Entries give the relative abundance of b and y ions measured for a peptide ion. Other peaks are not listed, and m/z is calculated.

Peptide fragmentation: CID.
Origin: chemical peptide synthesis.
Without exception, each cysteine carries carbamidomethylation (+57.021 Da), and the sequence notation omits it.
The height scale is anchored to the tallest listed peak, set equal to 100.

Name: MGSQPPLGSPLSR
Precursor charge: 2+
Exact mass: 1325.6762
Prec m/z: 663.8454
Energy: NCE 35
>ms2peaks
m/z 189.069 ab 1 assignment b2
m/z 262.151 ab 1 assignment y2
m/z 276.101 ab 3 assignment b3
m/z 365.216 ab 1 assignment y7++
m/z 375.235 ab 1 assignment y3
m/z 404.160 ab 18 assignment b4
m/z 413.743 ab 4 assignment y8++
m/z 462.269 ab 53 assignment y9++
m/z 472.288 ab 9 assignment y4
m/z 501.213 ab 3 assignment b5
m/z 526.298 ab 2 assignment y10++
m/z 559.320 ab 4 assignment y5
m/z 598.265 ab 2 assignment b6
m/z 598.325 ab 2 assignment y12++
m/z 616.341 ab 11 assignment y6
m/z 711.349 ab 5 assignment b7
m/z 729.425 ab 1 assignment y7
m/z 768.371 ab 3 assignment b8
m/z 826.478 ab 15 assignment y8
m/z 855.403 ab 5 assignment b9
m/z 923.531 ab 100 assignment y9
m/z 952.456 ab 1 assignment b10
m/z 1051.589 ab 2 assignment y10
m/z 1065.540 ab 1 assignment b11
m/z 1138.621 ab 1 assignment y11
m/z 1152.572 ab 1 assignment b12
m/z 1195.643 ab 1 assignment y12
//

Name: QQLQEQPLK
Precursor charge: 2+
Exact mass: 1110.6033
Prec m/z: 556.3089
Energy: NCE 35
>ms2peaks
m/z 243.158 ab 2 assignment y4++
m/z 257.124 ab 6 assignment b2
m/z 260.197 ab 2 assignment y2
m/z 357.250 ab 100 assignment y3
m/z 370.208 ab 10 assignment b3
m/z 371.708 ab 12 assignment y6++
m/z 428.250 ab 23 assignment y7++
m/z 485.308 ab 55 assignment y4
m/z 492.280 ab 1 assignment y8++
m/z 498.267 ab 2 assignment b4
m/z 614.351 ab 86 assignment y5
m/z 627.310 ab 8 assignment b5
m/z 742.409 ab 51 assignment y6
m/z 755.368 ab 21 assignment b6
m/z 852.421 ab 1 assignment b7
m/z 855.493 ab 34 assignment y7
m/z 965.505 ab 7 assignment b8
m/z 983.552 ab 1 assignment y8
//

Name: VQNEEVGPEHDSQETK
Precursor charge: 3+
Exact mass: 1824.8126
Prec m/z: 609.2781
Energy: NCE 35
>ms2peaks
m/z 189.105 ab 1 assignment y3++
m/z 228.134 ab 6 assignment b2
m/z 248.160 ab 1 assignment y2
m/z 253.134 ab 1 assignment y4++
m/z 342.177 ab 1 assignment b3
m/z 354.164 ab 1 assignment y6++
m/z 377.203 ab 1 assignment y3
m/z 422.693 ab 1 assignment y7++
m/z 471.220 ab 1 assignment b4
m/z 487.215 ab 1 assignment y8++
m/z 505.262 ab 1 assignment y4
m/z 535.741 ab 3 assignment y9++
m/z 560.257 ab 2 assignment b10++
m/z 564.252 ab 9 assignment y10++
m/z 592.294 ab 6 assignment y5
m/z 600.262 ab 22 assignment b5
m/z 613.786 ab 1 assignment y11++
m/z 617.770 ab 1 assignment b11++
m/z 661.286 ab 1 assignment b12++
m/z 678.307 ab 6 assignment y12++
m/z 699.331 ab 1 assignment b6
m/z 707.321 ab 2 assignment y6
m/z 725.316 ab 1 assignment b13++
m/z 742.829 ab 8 assignment y13++
m/z 756.352 ab 1 assignment b7
m/z 789.837 ab 2 assignment b14++
m/z 799.850 ab 100 assignment y14++
m/z 840.361 ab 1 assignment b15++
m/z 844.380 ab 1 assignment y7
m/z 853.405 ab 1 assignment b8
m/z 863.879 ab 5 assignment y15++
m/z 973.422 ab 1 assignment y8
m/z 982.448 ab 1 assignment b9
m/z 1070.475 ab 1 assignment y9
m/z 1119.506 ab 1 assignment b10
m/z 1127.496 ab 1 assignment y10
m/z 1226.565 ab 1 assignment y11
m/z 1234.533 ab 1 assignment b11
m/z 1321.566 ab 1 assignment b12
m/z 1355.607 ab 1 assignment y12
//

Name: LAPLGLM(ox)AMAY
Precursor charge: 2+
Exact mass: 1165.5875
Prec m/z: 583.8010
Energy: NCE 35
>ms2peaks
m/z 182.081 ab 21 assignment y1
m/z 185.128 ab 1 assignment b2
m/z 253.118 ab 10 assignment y2
m/z 282.181 ab 4 assignment b3
m/z 384.159 ab 5 assignment y3
m/z 395.265 ab 9 assignment b4
m/z 452.287 ab 17 assignment b5
m/z 455.196 ab 21 assignment y4
m/z 565.371 ab 100 assignment b6
m/z 602.231 ab 40 assignment y5
m/z 712.406 ab 16 assignment b7
m/z 715.315 ab 2 assignment y6
m/z 772.337 ab 11 assignment y7
m/z 783.443 ab 9 assignment b8
m/z 885.421 ab 1 assignment y8
m/z 914.484 ab 17 assignment b9
m/z 982.474 ab 1 assignment y9
m/z 985.521 ab 47 assignment b10
m/z 1053.511 ab 4 assignment y10
//

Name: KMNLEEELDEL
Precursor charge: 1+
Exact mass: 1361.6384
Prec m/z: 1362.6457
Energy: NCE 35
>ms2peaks
m/z 487.270 ab 3 assignment b4
m/z 489.255 ab 1 assignment y4
m/z 616.312 ab 9 assignment b5
m/z 618.298 ab 1 assignment y5
m/z 745.355 ab 13 assignment b6
m/z 747.341 ab 1 assignment y6
m/z 874.398 ab 20 assignment b7
m/z 876.383 ab 1 assignment y7
m/z 987.482 ab 42 assignment b8
m/z 989.467 ab 4 assignment y8
m/z 1102.509 ab 100 assignment b9
m/z 1103.510 ab 11 assignment y9
m/z 1231.551 ab 79 assignment b10
m/z 1234.551 ab 2 assignment y10
//

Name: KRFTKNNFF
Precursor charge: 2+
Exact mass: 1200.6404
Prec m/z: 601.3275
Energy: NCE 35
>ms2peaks
m/z 267.163 ab 1 assignment b4++
m/z 285.203 ab 4 assignment b2
m/z 313.155 ab 3 assignment y2
m/z 331.211 ab 2 assignment b5++
m/z 335.171 ab 1 assignment y5++
m/z 388.232 ab 2 assignment b6++
m/z 427.198 ab 2 assignment y3
m/z 432.272 ab 1 assignment b3
m/z 445.254 ab 9 assignment b7++
m/z 459.229 ab 2 assignment y7++
m/z 518.788 ab 100 assignment b8++
m/z 533.319 ab 5 assignment b4
m/z 537.280 ab 12 assignment y8++
m/z 541.241 ab 3 assignment y4
m/z 661.414 ab 12 assignment b5
m/z 669.336 ab 3 assignment y5
m/z 770.383 ab 2 assignment y6
m/z 775.457 ab 6 assignment b6
m/z 889.500 ab 7 assignment b7
m/z 917.452 ab 3 assignment y7
m/z 1036.569 ab 1 assignment b8
m/z 1073.553 ab 1 assignment y8
//

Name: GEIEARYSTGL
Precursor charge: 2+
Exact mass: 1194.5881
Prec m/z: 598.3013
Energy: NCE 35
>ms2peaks
m/z 187.071 ab 7 assignment b2
m/z 189.123 ab 18 assignment y2
m/z 290.171 ab 28 assignment y3
m/z 300.155 ab 17 assignment b3
m/z 377.203 ab 10 assignment y4
m/z 384.206 ab 1 assignment y7++
m/z 410.203 ab 1 assignment b7++
m/z 429.198 ab 17 assignment b4
m/z 448.727 ab 1 assignment y8++
m/z 453.719 ab 1 assignment b8++
m/z 500.235 ab 12 assignment b5
m/z 504.243 ab 15 assignment b9++
m/z 505.269 ab 100 assignment y9++
m/z 532.754 ab 43 assignment b10++
m/z 540.266 ab 26 assignment y5
m/z 569.791 ab 7 assignment y10++
m/z 656.336 ab 38 assignment b6
m/z 696.367 ab 33 assignment y6
m/z 767.405 ab 57 assignment y7
m/z 819.400 ab 33 assignment b7
m/z 896.447 ab 65 assignment y8
m/z 906.432 ab 66 assignment b8
m/z 1007.479 ab 56 assignment b9
m/z 1009.531 ab 16 assignment y9
m/z 1064.501 ab 15 assignment b10
//

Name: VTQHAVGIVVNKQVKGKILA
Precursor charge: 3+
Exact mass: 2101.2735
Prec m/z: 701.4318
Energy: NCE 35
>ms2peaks
m/z 201.123 ab 2 assignment b2
m/z 203.139 ab 2 assignment y2
m/z 251.173 ab 1 assignment y5++
m/z 269.143 ab 1 assignment b5++
m/z 315.221 ab 2 assignment y6++
m/z 316.223 ab 5 assignment y3
m/z 318.677 ab 1 assignment b6++
m/z 329.182 ab 6 assignment b3
m/z 347.188 ab 1 assignment b7++
m/z 428.784 ab 6 assignment y8++
m/z 444.318 ab 6 assignment y4
m/z 453.264 ab 5 assignment b9++
m/z 466.241 ab 12 assignment b4
m/z 492.832 ab 5 assignment y9++
m/z 501.340 ab 16 assignment y5
m/z 537.278 ab 22 assignment b5
m/z 549.853 ab 9 assignment y10++
m/z 559.819 ab 4 assignment b11++
m/z 599.388 ab 38 assignment y11++
m/z 623.867 ab 18 assignment b12++
m/z 629.434 ab 67 assignment y6
m/z 636.346 ab 26 assignment b6
m/z 648.922 ab 26 assignment y12++
m/z 687.896 ab 14 assignment b13++
m/z 693.368 ab 7 assignment b7
m/z 705.464 ab 2 assignment y13++
m/z 728.503 ab 22 assignment y7
m/z 733.974 ab 50 assignment y14++
m/z 737.430 ab 17 assignment b14++
m/z 783.509 ab 42 assignment y15++
m/z 801.478 ab 19 assignment b15++
m/z 806.452 ab 29 assignment b8
m/z 819.027 ab 79 assignment y16++
m/z 829.989 ab 12 assignment b16++
m/z 856.561 ab 20 assignment y8
m/z 887.557 ab 100 assignment y17++
m/z 894.036 ab 35 assignment b17++
m/z 905.520 ab 29 assignment b9
m/z 950.578 ab 34 assignment b18++
m/z 951.586 ab 19 assignment y18++
m/z 984.656 ab 8 assignment y9
m/z 1004.589 ab 11 assignment b10
m/z 1098.699 ab 8 assignment y10
m/z 1118.632 ab 7 assignment b11
m/z 1197.768 ab 4 assignment y11
m/z 1246.727 ab 6 assignment b12
m/z 1296.836 ab 2 assignment y12
m/z 1374.785 ab 1 assignment b13
m/z 1466.942 ab 1 assignment y14
m/z 1473.854 ab 1 assignment b14
m/z 1566.010 ab 1 assignment y15
//

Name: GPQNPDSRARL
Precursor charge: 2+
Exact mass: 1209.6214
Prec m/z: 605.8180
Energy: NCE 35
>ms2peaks
m/z 283.140 ab 11 assignment b3
m/z 288.203 ab 4 assignment y2
m/z 301.690 ab 8 assignment y5++
m/z 359.204 ab 14 assignment y6++
m/z 359.240 ab 14 assignment y3
m/z 397.183 ab 39 assignment b4
m/z 407.730 ab 9 assignment y7++
m/z 462.220 ab 1 assignment b9++
m/z 464.752 ab 12 assignment y8++
m/z 494.236 ab 6 assignment b5
m/z 528.781 ab 7 assignment y9++
m/z 540.271 ab 100 assignment b10++
m/z 577.307 ab 7 assignment y10++
m/z 609.263 ab 8 assignment b6
m/z 717.400 ab 1 assignment y6
m/z 814.453 ab 8 assignment y7
m/z 852.396 ab 10 assignment b8
m/z 923.433 ab 5 assignment b9
m/z 928.496 ab 8 assignment y8
m/z 1056.554 ab 1 assignment y9
//

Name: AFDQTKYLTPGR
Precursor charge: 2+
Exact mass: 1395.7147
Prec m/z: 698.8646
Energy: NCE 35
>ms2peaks
m/z 219.113 ab 4 assignment b2
m/z 232.140 ab 1 assignment y2
m/z 329.193 ab 56 assignment y3
m/z 334.140 ab 7 assignment b3
m/z 346.174 ab 1 assignment b6++
m/z 417.745 ab 2 assignment y7++
m/z 430.241 ab 57 assignment y4
m/z 462.198 ab 6 assignment b4
m/z 468.269 ab 2 assignment y8++
m/z 484.248 ab 1 assignment b8++
m/z 532.298 ab 16 assignment y9++
m/z 543.325 ab 58 assignment y5
m/z 563.246 ab 25 assignment b5
m/z 583.298 ab 1 assignment b10++
m/z 589.812 ab 59 assignment y10++
m/z 611.809 ab 2 assignment b11++
m/z 663.346 ab 17 assignment y11++
m/z 691.341 ab 10 assignment b6
m/z 706.388 ab 100 assignment y6
m/z 834.483 ab 51 assignment y7
m/z 854.404 ab 29 assignment b7
m/z 935.531 ab 43 assignment y8
m/z 967.488 ab 37 assignment b8
m/z 1063.589 ab 6 assignment y9
m/z 1068.536 ab 36 assignment b9
m/z 1165.589 ab 1 assignment b10
m/z 1178.616 ab 11 assignment y10
m/z 1222.610 ab 4 assignment b11
m/z 1325.685 ab 1 assignment y11
//

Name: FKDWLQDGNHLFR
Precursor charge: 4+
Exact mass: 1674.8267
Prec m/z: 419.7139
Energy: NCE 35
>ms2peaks
m/z 175.119 ab 1 assignment y1
m/z 191.448 ab 1 assignment y4+++
m/z 196.102 ab 1 assignment b3++
m/z 218.139 ab 1 assignment y3++
m/z 276.171 ab 4 assignment b2
m/z 286.669 ab 3 assignment y4++
m/z 286.812 ab 3 assignment y7+++
m/z 289.142 ab 1 assignment b4++
m/z 322.187 ab 7 assignment y2
m/z 329.498 ab 19 assignment y8+++
m/z 343.690 ab 3 assignment y5++
m/z 345.684 ab 51 assignment b5++
m/z 367.193 ab 4 assignment y9+++
m/z 372.201 ab 15 assignment y6++
m/z 391.198 ab 2 assignment b3
m/z 409.713 ab 30 assignment b6++
m/z 414.528 ab 1 assignment b10+++
m/z 429.714 ab 93 assignment y7++
m/z 435.271 ab 4 assignment y3
m/z 452.223 ab 2 assignment b11+++
m/z 467.227 ab 11 assignment b7++
m/z 467.562 ab 11 assignment y11+++
m/z 493.744 ab 100 assignment y8++
m/z 501.246 ab 1 assignment b12+++
m/z 510.260 ab 16 assignment y12+++
m/z 550.286 ab 7 assignment y9++
m/z 572.330 ab 3 assignment y4
m/z 577.277 ab 8 assignment b4
m/z 621.289 ab 1 assignment b10++
m/z 643.325 ab 1 assignment y10++
m/z 690.361 ab 10 assignment b5
m/z 743.395 ab 1 assignment y6
m/z 751.365 ab 1 assignment b12++
m/z 818.420 ab 1 assignment b6
m/z 858.422 ab 1 assignment y7
//